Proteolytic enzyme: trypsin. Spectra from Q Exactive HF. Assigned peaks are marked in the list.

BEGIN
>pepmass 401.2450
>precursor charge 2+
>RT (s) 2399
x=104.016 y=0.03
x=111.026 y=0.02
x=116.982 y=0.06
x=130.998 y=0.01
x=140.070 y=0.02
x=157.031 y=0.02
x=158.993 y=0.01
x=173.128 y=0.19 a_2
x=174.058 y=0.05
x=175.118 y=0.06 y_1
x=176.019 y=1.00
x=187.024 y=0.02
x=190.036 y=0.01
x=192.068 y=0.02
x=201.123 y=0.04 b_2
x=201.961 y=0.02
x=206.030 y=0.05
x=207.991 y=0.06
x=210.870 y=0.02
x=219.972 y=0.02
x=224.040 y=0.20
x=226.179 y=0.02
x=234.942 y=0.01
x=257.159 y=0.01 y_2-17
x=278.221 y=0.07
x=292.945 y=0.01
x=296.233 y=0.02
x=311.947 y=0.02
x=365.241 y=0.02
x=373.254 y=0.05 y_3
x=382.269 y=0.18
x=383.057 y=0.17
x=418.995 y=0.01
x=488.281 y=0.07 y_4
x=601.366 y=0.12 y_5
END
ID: SLLDVVR, highly likely
Precursor error: -0.2 ppm
Share of listed intensity explained: 20%
Bond coverage: 4 of 6
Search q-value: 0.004